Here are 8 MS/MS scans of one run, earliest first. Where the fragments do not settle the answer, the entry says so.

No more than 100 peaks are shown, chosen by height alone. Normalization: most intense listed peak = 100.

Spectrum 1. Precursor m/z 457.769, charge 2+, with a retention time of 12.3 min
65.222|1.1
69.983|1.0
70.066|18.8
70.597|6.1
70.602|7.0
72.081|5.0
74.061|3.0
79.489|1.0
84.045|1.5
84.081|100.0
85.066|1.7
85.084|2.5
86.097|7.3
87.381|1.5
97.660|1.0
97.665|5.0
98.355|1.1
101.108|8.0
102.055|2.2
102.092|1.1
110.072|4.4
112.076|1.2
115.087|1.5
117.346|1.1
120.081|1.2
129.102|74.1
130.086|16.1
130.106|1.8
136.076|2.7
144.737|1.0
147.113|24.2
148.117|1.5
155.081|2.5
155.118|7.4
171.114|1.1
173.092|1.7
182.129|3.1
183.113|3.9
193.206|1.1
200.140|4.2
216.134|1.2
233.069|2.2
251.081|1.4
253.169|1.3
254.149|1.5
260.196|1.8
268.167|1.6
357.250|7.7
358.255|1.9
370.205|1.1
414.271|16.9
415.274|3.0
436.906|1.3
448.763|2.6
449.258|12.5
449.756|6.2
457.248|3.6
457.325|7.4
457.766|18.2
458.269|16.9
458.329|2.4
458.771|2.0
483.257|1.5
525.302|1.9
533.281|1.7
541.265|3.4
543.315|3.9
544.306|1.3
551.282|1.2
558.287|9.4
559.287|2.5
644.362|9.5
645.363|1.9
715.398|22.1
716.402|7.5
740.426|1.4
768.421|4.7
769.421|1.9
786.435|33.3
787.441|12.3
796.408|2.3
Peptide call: KAATEGPLK - 99%
Elemental formula: C40H71N11O13
Order not shown by the fragments: none
Ions assigned:
ion	m/z
imm(P)	70.066
imm(T)	74.061
imm(E-H2O)	84.045
imm(K-NH3)	84.081
imm(K-NH3) 13C	85.084
imm(L/I)	86.097
a1	101.108
imm(E)	102.055
y1-H2O	129.102
y1-NH3	130.086
y1-H2O 13C	130.106
y1	147.113
y1 13C	148.117
internal-GP	155.081
internal-AT	173.092
b2-H2O	182.129
b2-NH3	183.113
b2	200.140
b3-H2O	253.169
b3-NH3	254.149
y2	260.196
internal-GPL	268.167
y3	357.250
y3 13C	358.255
y4	414.271
y4 13C	415.274
parent-H2O++	448.763
parent-NH3++	449.258
parent-NH3++ 13C	449.756
parent++	457.766
parent++ 13C	458.269
parent++ 13C2	458.771
b5-H2O	483.257
y5-H2O	525.302
b6-NH3	541.265
y5	543.315
b6	558.287
b6 13C	559.287
y6	644.362
y6 13C	645.363
y7	715.398
y7 13C	716.402
a8	740.426
b8	768.421
b8 13C	769.421
y8	786.435
y8 13C	787.441

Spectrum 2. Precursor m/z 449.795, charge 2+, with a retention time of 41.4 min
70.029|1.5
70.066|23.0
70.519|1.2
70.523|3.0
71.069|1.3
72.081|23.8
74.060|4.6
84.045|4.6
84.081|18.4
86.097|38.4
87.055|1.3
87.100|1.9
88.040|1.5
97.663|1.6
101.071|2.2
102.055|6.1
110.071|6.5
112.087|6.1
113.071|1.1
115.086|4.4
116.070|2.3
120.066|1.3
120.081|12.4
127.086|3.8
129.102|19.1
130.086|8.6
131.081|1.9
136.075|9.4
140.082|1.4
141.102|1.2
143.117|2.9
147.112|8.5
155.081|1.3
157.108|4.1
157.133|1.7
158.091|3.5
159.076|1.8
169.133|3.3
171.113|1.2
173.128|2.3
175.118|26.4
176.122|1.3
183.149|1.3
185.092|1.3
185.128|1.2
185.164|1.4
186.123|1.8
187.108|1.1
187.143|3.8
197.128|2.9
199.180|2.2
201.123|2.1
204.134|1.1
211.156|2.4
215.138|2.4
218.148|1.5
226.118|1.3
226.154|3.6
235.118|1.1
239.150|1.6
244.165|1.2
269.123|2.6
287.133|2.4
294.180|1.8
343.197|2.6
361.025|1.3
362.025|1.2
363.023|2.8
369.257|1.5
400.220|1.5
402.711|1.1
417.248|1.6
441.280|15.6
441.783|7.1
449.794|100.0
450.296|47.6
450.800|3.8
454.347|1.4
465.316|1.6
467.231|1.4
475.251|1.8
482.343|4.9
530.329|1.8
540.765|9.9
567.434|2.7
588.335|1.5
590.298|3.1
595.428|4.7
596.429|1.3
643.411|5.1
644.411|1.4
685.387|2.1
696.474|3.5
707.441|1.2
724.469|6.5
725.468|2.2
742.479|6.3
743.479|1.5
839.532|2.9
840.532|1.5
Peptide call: RVLIIER - 90%
Elemental formula: C40H75N13O10
Order not shown by the fragments: none
Ions assigned:
ion	m/z
imm(V)	72.081
imm(E-H2O)	84.045
imm(L/I)	86.097
imm(L/I) 13C	87.100
imm(E)	102.055
imm(R-NH3)	112.087
y1-H2O	157.108
y1-NH3	158.091
y1	175.118
y1 13C	176.122
b2-NH3	239.150
y2-NH3	287.133
b3	369.257
y3-NH3	400.220
y3	417.248
parent-NH3++	441.280
parent-NH3++ 13C	441.783
parent++	449.794
parent++ 13C	450.296
parent++ 13C2	450.800
a4	454.347
b4-NH3	465.316
b4	482.343
y4	530.329
a5	567.434
b5	595.428
b5 13C	596.429
y5	643.411
y5 13C	644.411
a6	696.474
b6-NH3	707.441
b6	724.469
b6 13C	725.468
y6	742.479
y6 13C	743.479

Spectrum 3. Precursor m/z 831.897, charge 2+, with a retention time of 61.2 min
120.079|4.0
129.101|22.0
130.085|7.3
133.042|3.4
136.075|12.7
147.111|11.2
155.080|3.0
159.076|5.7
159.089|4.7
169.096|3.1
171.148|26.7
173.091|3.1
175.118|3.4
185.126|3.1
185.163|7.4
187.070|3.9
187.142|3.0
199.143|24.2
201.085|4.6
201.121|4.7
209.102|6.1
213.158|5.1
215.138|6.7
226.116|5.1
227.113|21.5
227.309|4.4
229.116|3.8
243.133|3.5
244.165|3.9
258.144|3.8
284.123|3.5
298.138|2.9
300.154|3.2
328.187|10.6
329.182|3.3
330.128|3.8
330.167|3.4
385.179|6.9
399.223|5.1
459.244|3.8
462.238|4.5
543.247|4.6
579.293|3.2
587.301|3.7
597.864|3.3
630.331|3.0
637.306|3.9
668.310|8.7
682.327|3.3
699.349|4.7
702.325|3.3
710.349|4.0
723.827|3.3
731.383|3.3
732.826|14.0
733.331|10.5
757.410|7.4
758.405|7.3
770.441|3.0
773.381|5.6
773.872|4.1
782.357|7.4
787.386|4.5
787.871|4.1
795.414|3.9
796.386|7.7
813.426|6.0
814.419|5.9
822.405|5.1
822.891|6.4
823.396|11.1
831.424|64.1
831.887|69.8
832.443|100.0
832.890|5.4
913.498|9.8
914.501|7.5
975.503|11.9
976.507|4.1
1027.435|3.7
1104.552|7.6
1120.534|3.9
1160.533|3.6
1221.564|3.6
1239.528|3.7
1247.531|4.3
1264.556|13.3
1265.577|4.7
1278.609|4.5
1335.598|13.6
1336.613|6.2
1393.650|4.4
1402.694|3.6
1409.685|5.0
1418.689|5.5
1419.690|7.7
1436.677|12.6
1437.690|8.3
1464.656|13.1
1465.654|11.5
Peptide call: VVEAC(+57.02)EYLRSAGTHA - 99%
Elemental formula: C70H111N21O24S
Order not shown by the fragments: Y7-L8, S10-A11
Ions assigned:
ion	m/z
imm(C(cam))	133.042
imm(Y)	136.075
internal-SA	159.076
a2	171.148
internal-EA-CO	173.091
b2	199.143
internal-EA	201.085
internal-VE-CO	201.121
y2-H2O	209.102
y2	227.113
internal-VE	229.116
internal-VEA	300.154
b3	328.187
y4	385.179
b4	399.223
y6	543.247
b12++	668.310
y7-NH3	682.327
y7	699.349
y13-H2O++	723.827
y13++	732.826
y13++ 13C	733.331
y14++	782.357
b14++	787.386
y8-NH3	795.414
parent-H2O++	822.891
parent-NH3++	823.396
y9	975.503
y9 13C	976.507
y10	1104.552
b9	1120.534
y11-NH3	1247.531
y11	1264.556
b11	1278.609
y12	1335.598
y12 13C	1336.613
b13-H2O	1418.689
b13-H2O 13C	1419.690
b13	1436.677
b13 13C	1437.690
y13	1464.656
y13 13C	1465.654

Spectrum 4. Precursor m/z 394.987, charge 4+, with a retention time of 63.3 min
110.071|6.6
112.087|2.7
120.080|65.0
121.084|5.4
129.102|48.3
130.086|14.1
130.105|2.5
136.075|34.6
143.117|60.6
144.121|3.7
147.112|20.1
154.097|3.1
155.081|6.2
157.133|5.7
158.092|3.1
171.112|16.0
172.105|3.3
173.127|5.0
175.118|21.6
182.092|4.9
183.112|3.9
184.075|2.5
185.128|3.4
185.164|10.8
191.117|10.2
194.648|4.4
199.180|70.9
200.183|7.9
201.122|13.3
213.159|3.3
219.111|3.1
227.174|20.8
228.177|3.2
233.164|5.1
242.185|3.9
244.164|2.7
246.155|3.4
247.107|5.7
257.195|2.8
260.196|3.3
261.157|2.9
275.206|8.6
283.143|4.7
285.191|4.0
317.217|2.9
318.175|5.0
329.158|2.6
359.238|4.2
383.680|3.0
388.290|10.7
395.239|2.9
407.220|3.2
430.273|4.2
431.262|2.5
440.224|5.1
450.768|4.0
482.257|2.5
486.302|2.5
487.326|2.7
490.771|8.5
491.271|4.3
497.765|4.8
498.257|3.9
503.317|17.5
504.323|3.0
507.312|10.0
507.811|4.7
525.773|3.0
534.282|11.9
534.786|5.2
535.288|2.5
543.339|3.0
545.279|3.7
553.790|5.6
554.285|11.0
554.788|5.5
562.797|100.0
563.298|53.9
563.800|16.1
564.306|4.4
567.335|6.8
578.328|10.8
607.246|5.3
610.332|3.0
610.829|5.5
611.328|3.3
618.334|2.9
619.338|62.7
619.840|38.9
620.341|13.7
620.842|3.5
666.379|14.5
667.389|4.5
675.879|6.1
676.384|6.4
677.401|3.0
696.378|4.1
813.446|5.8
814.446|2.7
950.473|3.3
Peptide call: ILLLGSGAREHALAR - 99%
Elemental formula: C69H121N23O19
Order not shown by the fragments: G7-R9
Ions assigned:
ion	m/z
imm(H)	110.071
imm(R-NH3)	112.087
y1-NH3	158.092
y1	175.118
a2	199.180
a2 13C	200.183
b2	227.174
b2 13C	228.177
y2	246.155
y3	359.238
y4	430.273
y9-NH3++	482.257
y9++	490.771
y9++ 13C	491.271
y10-NH3++	525.773
y10++	534.282
y10++ 13C	534.786
y10++ 13C2	535.288
y11-H2O++	553.790
y11-NH3++	554.285
y11-NH3++ 13C	554.788
y11++	562.797
y11++ 13C	563.298
y11++ 13C2	563.800
y11++ 13C3	564.306
y5	567.335
y12-H2O++	610.332
y12-NH3++	610.829
y12-NH3++ 13C	611.328
y12++	619.338
y12++ 13C	619.840
y12++ 13C2	620.341
y12++ 13C3	620.842
y13++	675.879
y13++ 13C	676.384
y6	696.378

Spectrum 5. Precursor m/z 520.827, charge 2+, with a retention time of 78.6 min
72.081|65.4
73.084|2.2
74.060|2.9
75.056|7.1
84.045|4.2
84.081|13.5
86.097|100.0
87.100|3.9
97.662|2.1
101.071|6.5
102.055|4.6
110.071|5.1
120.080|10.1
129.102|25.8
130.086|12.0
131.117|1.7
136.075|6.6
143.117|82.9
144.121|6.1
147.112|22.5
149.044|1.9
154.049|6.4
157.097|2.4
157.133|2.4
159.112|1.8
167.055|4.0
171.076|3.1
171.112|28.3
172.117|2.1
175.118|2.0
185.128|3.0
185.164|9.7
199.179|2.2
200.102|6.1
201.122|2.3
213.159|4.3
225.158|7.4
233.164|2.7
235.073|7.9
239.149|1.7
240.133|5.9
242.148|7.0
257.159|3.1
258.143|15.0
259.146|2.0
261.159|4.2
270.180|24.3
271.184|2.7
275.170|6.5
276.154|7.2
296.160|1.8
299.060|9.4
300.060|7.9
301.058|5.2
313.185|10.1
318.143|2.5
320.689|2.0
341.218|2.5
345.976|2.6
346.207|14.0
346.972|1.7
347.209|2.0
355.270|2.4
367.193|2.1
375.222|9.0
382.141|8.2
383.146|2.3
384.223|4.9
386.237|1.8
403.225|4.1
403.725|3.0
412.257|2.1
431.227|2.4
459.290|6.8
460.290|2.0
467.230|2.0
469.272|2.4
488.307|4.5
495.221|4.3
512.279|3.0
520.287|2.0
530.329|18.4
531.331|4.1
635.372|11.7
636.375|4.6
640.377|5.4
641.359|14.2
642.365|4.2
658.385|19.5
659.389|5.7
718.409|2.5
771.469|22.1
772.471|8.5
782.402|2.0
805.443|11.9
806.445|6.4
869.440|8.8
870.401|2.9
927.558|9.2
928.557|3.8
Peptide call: LGVIQALAQK - 99%
Elemental formula: C47H85N13O13
Order not shown by the fragments: none
Ions assigned:
ion	m/z
imm(V)	72.081
imm(V) 13C	73.084
imm(Q-NH3)	84.045
imm(K-NH3)	84.081
imm(L/I)	86.097
imm(L/I) 13C	87.100
imm(Q)	101.071
y1-H2O	129.102
y1-NH3	130.086
a2	143.117
a2 13C	144.121
y1	147.112
internal-GV	157.097
internal-AL-CO	157.133
b2	171.112
b2 13C	172.117
internal-AL	185.128
internal-VI-CO	185.164
internal-QA	200.102
internal-VI	213.159
internal-IQ	242.148
y2-H2O	257.159
y2-NH3	258.143
y2-NH3 13C	259.146
b3	270.180
b3 13C	271.184
y2	275.170
internal-IQA	313.185
internal-VIQ	341.218
y3	346.207
y3 13C	347.209
internal-QALA	384.223
y7++	386.237
internal-VIQA	412.257
y4	459.290
y4 13C	460.290
y5	530.329
y5 13C	531.331
y6-NH3	641.359
y6-NH3 13C	642.365
y6	658.385
y6 13C	659.389
y7	771.469
y7 13C	772.471
y9	927.558
y9 13C	928.557

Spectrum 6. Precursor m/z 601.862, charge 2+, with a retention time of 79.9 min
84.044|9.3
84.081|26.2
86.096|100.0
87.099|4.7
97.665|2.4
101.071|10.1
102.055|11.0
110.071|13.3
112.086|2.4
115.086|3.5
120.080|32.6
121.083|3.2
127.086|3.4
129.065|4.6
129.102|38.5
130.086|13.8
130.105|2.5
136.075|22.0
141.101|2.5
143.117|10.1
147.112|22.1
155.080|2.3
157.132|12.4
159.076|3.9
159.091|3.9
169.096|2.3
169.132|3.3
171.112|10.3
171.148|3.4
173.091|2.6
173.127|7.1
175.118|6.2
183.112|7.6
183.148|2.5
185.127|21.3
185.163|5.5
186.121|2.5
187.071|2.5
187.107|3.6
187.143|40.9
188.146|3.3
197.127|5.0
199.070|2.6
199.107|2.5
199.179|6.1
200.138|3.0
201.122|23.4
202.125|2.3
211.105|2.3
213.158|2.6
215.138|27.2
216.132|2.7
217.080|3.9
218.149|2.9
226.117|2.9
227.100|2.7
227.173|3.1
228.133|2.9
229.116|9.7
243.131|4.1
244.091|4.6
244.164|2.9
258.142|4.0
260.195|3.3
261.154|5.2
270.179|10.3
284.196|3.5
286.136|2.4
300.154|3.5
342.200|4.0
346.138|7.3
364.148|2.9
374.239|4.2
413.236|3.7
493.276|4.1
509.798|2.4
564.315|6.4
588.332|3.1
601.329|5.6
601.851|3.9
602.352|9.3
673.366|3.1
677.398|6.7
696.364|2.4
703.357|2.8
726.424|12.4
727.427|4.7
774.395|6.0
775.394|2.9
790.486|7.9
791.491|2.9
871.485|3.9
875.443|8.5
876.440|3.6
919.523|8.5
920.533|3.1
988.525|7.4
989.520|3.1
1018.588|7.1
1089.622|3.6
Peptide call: LAVELLAMSKK - 50% / IAVELLAMSKK - 50%
Ions assigned under the best match:
ion	m/z
imm(E-H2O)	84.044
imm(K-NH3)	84.081
imm(L/I)	86.096
imm(L/I) 13C	87.099
imm(E)	102.055
y1-H2O	129.102
y1-NH3	130.086
y1-H2O 13C	130.105
y1	147.112
a2	157.132
b2	185.127
b3	284.196
internal-AVE	300.154
internal-VEL	342.200
b4	413.236
y4	493.276
y9++	509.798
y5	564.315
y6	677.398
y7	790.486
y7 13C	791.491
y8	919.523
y8 13C	920.533
y9	1018.588
y10	1089.622

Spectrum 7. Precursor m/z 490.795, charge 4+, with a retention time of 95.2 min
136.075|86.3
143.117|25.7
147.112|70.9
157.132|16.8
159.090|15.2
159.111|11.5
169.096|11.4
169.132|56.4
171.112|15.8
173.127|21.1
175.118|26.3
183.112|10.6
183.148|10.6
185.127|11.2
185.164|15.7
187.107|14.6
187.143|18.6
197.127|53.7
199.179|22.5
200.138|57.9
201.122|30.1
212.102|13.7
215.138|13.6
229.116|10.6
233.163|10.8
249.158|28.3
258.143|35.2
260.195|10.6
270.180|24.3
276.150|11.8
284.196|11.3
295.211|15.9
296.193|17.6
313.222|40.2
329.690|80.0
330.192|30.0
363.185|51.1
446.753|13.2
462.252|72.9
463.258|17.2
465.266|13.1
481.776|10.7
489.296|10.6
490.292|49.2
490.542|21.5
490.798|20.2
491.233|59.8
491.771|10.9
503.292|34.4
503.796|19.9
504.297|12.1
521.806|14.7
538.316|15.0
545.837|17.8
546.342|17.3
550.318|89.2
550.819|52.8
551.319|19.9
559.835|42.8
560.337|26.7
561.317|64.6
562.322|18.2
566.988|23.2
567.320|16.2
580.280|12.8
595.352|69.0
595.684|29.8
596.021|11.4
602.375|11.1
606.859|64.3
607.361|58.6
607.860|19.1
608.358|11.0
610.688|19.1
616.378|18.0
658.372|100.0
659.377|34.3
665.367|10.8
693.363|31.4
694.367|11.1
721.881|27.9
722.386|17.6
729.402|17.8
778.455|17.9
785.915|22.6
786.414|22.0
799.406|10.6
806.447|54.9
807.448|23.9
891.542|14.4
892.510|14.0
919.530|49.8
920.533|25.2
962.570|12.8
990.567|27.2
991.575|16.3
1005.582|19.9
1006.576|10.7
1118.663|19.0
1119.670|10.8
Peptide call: AKIPNPRDIILAPVVSEK - 99%
Elemental formula: C89H154N24O25
Order not shown by the fragments: A1-K2, P4-D8, S16-E17
Ions assigned:
ion	m/z
y1	147.112
b2-NH3	183.112
b4-NH3++	197.127
b2	200.138
y2-H2O	258.143
b3-H2O	295.211
b3-NH3	296.193
b3	313.222
y6++	329.690
y6++ 13C	330.192
y3	363.185
b8++	446.753
y4	462.252
y4 13C	463.258
b9++	503.292
b9++ 13C	503.796
b9++ 13C2	504.297
b10++	559.835
b10++ 13C	560.337
y5	561.317
y5 13C	562.322
internal-PNPRD	580.280
internal-PRDII	595.352
b11++	616.378
y6	658.372
y6 13C	659.377
internal-PNPRDI	693.363
internal-PNPRDI 13C	694.367
b9	1005.582
b10	1118.663
b10 13C	1119.670

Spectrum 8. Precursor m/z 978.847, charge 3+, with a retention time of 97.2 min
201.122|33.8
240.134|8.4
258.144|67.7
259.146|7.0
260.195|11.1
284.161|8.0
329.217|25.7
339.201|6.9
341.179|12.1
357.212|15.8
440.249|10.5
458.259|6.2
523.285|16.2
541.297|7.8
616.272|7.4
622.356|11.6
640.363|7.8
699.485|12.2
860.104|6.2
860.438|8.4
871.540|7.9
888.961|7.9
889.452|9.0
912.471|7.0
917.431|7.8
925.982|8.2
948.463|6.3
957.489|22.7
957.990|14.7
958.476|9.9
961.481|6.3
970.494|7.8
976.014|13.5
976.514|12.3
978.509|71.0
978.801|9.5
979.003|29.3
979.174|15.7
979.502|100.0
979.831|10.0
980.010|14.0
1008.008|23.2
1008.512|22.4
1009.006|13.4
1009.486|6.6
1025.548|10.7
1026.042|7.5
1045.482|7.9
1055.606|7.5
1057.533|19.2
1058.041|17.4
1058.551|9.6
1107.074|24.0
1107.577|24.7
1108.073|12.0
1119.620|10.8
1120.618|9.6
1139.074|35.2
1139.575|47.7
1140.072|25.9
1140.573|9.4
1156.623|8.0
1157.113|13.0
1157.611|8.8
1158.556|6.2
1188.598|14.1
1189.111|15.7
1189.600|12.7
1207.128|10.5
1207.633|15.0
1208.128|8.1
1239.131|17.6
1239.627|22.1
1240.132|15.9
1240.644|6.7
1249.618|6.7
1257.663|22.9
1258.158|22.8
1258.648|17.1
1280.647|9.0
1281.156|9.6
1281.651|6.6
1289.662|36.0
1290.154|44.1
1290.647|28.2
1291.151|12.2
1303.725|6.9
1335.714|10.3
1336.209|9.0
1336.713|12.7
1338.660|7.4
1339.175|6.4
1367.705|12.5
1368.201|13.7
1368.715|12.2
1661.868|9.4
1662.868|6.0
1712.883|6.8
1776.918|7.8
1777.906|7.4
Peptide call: SLGVTTVYVTHDQTEALTM(+15.99)GDRIAVLK - 99%
Elemental formula: C127H212N34O43S
Order not shown by the fragments: S1-L2, Q13-E15, A16-L17, T18-M19, G20-D21, R22-V25, L26-K27
Ions assigned:
ion	m/z
b2	201.122
b3-H2O	240.134
b3	258.144
b3 13C	259.146
y2	260.195
a4	329.217
b4-H2O	339.201
b4	357.212
b5-H2O	440.249
b5	458.259
b6-H2O	541.297
b7-H2O	640.363
y6	699.485
y8	871.540
y16++	888.961
y17-H2O++	948.463
y17++	957.489
y17++ 13C	957.990
y18-CH4SO++	976.014
y18-CH4SO++ 13C	976.514
y18++	1008.008
y18++ 13C	1008.512
y18++ 13C2	1009.006
y19-CH4SO++	1025.548
y19-CH4SO++ 13C	1026.042
y19++	1057.533
y19++ 13C	1058.041
y19++ 13C2	1058.551
y20-CH4SO++	1107.074
y20-CH4SO++ 13C	1107.577
y20-CH4SO++ 13C2	1108.073
y10	1119.620
y10 13C	1120.618
y20++	1139.074
y20++ 13C	1139.575
y20++ 13C2	1140.072
y20++ 13C3	1140.573
y21++	1188.598
y22-CH4SO++	1207.128
y22-CH4SO++ 13C	1207.633
y22-CH4SO++ 13C2	1208.128
y22++	1239.131
y22++ 13C	1239.627
y22++ 13C2	1240.132
y22++ 13C3	1240.644
y23-CH4SO++	1257.663
y23-CH4SO++ 13C	1258.158
y23-H2O++	1280.647
y23-H2O++ 13C	1281.156
y23-H2O++ 13C2	1281.651
y23++	1289.662
y23++ 13C	1290.154
y23++ 13C2	1290.647
y23++ 13C3	1291.151
y12	1303.725
y25++	1367.705
y25++ 13C	1368.201
y25++ 13C2	1368.715
y15	1661.868
y15 13C	1662.868
y16	1776.918

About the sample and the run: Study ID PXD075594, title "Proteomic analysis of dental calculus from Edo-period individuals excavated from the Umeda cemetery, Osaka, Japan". Experimental condition: organism: Homo sapiens; material: dental calculus (archaeological). Protease for the digest: trypsin. Which instrument and fragmentation? Q Exactive Plus and HCD.